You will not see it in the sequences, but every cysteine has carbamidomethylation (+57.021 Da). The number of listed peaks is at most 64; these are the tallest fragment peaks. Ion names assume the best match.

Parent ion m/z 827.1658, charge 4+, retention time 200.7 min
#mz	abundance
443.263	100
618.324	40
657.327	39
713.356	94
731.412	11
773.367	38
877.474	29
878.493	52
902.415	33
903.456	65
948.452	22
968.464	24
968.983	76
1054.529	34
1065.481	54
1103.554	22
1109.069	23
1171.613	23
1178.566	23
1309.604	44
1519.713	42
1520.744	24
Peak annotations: 443.263 is y(4), 773.367 is y(7) +NSE, 902.415 is y(8) +E, 1065.481 is y(9) +Y, 1178.566 is y(10) +I, 1309.604 is y(11) +M, 1171.613 is b(11), 1054.529 is b(10)-H2O
Putative peptide: DVSKVVIDESVIEGTSQPLMIYENSEPQAK
Conf.: uncertain
Neutral mass: 3304.634 Da

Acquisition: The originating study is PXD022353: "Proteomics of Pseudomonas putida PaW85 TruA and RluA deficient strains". Organism of origin: Pseudomonas putida KT2440. Digestion: trypsin. The mass spectrometer was LTQ Orbitrap XL.